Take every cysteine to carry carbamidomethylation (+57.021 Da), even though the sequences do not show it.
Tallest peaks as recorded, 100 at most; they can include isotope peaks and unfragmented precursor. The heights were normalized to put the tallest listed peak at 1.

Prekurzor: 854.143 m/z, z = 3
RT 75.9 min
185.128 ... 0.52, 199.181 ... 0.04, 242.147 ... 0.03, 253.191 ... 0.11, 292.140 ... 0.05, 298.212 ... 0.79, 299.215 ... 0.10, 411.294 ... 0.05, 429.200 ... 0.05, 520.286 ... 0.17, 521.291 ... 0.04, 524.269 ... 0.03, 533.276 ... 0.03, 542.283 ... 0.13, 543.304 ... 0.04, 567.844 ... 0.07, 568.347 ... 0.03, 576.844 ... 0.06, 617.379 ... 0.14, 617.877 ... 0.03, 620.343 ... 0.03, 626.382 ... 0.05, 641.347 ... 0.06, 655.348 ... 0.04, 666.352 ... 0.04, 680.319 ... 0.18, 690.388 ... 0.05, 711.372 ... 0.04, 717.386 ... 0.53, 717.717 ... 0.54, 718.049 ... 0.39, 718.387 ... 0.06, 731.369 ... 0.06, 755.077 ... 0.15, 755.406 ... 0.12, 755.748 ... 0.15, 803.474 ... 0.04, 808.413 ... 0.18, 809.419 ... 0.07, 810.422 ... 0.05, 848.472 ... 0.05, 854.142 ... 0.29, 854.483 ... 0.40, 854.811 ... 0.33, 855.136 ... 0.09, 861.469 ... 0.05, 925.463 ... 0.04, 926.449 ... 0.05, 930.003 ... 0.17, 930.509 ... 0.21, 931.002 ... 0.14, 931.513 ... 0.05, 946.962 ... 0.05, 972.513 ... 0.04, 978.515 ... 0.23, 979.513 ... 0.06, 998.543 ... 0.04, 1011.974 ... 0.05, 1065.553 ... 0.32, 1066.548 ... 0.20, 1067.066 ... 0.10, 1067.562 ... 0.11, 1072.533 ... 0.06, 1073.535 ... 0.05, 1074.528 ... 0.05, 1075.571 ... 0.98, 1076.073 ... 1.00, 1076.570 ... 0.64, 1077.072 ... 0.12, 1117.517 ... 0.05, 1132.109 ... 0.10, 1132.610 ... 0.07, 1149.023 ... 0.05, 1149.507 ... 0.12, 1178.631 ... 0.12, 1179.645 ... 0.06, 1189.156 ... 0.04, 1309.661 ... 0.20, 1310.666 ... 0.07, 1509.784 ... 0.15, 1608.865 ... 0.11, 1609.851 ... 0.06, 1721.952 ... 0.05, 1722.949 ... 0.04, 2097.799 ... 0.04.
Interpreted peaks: b2 = 185.128, internal-PGH = 292.140, b3 = 298.212, b3 13C = 299.215, b4 = 411.294, internal-PGHH = 429.200, y4 = 520.286, y4 13C = 521.291, y9-H2O^2 = 524.269, y9^2 = 533.276, internal-PGHHL = 542.283, b11-H2O^2 = 567.844, b11-H2O^2 13C = 568.347, b11^2 = 576.844, b12-H2O^2 = 617.379, b12-H2O^2 13C = 617.877, b12^2 = 626.382, internal-PGHHLV = 641.347, y11^2 = 655.348, y5 = 680.319, y20^3 = 755.077, y20^3 13C = 755.406, y6 = 808.413, y6 13C = 809.419, y6 13C2 = 810.422, prec-NH3^3 = 848.472, prec^3 = 854.142, prec^3 13C = 854.483, prec^3 13C2 = 854.811, y15^2 = 861.469, y16^2 = 930.003, y16^2 13C = 930.509, y16^2 13C2 = 931.002, y8 = 978.515, y8 13C = 979.513, y17^2 = 998.543, y9 = 1065.553, y9 13C = 1066.548, y19-NH3^2 = 1067.066, y19-NH3^2 13C = 1067.562, y19^2 = 1075.571, y19^2 13C = 1076.073, y19^2 13C2 = 1076.570, y19^2 13C3 = 1077.072, y20^2 = 1132.109, y20^2 13C = 1132.610, y10 = 1178.631, y11 = 1309.661, y11 13C = 1310.666, y13 = 1509.784, y14 = 1608.865, y15 = 1721.952, y15 13C = 1722.949
Best match: ALLLPGHHLVTVMLSGIKCPTFR
Assignment confidence: confident
Competing matches: none
Theoretical neutral mass: 2559.4182 Da; Cleavages seen: 16 of 22; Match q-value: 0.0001; Protein: Staphylococcal nuclease domain-containing protein 1 (Snd1, Q78PY7); Position in protein: 210-232; Observed mass: 2559.407 Da

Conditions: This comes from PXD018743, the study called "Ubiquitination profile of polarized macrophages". Species: Mus musculus. The sample: material: macrophages; treatment: lipopolysaccharide; extract: K-ε-GG ubiquitin remnant peptide enrichment. Peptides were produced with trypsin as the protease. Recorded with HCD fragmentation (instrument: Q Exactive).